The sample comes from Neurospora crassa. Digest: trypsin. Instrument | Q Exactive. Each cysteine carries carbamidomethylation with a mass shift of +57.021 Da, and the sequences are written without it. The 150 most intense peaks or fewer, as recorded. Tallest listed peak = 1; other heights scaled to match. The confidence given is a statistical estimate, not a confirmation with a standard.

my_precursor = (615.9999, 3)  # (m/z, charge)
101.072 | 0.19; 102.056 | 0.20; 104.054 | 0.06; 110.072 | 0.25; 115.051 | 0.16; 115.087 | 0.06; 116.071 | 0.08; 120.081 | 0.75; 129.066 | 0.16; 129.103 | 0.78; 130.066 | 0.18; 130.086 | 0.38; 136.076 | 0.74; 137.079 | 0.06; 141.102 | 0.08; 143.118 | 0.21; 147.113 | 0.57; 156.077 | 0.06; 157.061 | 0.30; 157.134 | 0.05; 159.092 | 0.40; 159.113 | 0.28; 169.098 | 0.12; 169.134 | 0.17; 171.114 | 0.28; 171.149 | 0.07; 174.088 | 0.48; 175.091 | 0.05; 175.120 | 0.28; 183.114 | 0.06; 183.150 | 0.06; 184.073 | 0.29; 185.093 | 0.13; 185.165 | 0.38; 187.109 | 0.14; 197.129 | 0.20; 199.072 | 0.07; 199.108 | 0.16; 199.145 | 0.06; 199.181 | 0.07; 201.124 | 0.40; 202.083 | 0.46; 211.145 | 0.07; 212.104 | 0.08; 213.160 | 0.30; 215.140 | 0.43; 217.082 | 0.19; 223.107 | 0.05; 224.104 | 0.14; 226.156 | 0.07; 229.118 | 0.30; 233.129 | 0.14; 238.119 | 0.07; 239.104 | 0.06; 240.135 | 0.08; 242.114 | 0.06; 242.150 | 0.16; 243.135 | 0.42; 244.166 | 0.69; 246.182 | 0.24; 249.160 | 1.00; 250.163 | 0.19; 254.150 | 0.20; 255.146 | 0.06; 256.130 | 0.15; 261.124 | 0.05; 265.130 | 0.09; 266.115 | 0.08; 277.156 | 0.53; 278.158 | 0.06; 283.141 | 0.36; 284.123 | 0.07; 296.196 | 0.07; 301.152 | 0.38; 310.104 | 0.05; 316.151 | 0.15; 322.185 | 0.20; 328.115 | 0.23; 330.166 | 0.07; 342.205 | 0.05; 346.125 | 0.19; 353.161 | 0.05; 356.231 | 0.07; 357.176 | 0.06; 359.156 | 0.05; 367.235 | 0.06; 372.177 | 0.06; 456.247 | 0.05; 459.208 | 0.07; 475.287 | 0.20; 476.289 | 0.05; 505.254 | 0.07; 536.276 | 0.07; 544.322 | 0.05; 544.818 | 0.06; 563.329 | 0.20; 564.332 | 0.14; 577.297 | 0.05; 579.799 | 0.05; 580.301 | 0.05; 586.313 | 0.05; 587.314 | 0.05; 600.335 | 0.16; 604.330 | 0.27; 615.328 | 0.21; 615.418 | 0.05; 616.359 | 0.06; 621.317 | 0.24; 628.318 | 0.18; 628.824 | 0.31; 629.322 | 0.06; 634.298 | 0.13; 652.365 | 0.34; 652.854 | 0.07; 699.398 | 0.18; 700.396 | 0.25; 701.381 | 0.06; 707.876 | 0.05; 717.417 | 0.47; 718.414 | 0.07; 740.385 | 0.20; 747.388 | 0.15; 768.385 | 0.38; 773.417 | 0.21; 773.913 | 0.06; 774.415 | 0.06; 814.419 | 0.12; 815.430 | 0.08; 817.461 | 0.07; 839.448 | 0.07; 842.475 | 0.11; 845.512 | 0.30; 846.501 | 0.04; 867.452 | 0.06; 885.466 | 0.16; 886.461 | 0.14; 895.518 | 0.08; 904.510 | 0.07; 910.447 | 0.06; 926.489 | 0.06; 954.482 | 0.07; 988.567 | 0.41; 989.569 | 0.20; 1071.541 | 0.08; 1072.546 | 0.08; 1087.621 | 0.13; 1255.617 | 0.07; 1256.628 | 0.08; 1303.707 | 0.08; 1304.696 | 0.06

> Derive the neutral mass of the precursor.
1844.978 Da, i.e. (m/z − 1.00728) × 3.

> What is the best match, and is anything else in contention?
NSVLESEVE(+14.02)KLETQVK - 90%

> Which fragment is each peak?
129.103 = y1-H2O+ | 147.113 = y1+ | 174.088 = a2+ | 717.417 = y6+ | 202.083 = b2+ | 988.567 = y8+ | 130.086 = y1-NH3+ | 301.152 = b3+ | 283.141 = b3-H2O+ | 652.365 = y11++ | 845.512 = y7+ | 184.073 = b2-H2O+ | 604.330 = y5+ | 700.396 = y6-NH3+ | 246.182 = y2+ | 328.115 = internal ESE-H2O | 773.417 = y13++ | 989.569 = y8+ 13C | 102.056 = immonium E | 475.287 = y4+ | 101.072 = immonium Q | 346.125 = internal ESE | 699.398 = y6-H2O+ | 600.335 = y10-NH3++ | 316.151 = internal SEV | 1087.621 = y9+ | 1303.707 = y11+ | 330.166 = internal LES | 718.414 = y6+ 13C | 284.123 = b3-NH3+ | 459.208 = internal LESE | 356.231 = y3-H2O+ | 774.415 = y13++ 13C2 | 372.177 = internal EVE(+14.02) | 773.913 = y13++ 13C | 587.314 = y5-NH3+ | 359.156 = internal ETQ | 175.091 = a2+ 13C | 476.289 = y4+ 13C | 342.205 = internal VLE | 586.313 = y5-H2O+ | 544.322 = y9++ | 707.876 = y12-H2O++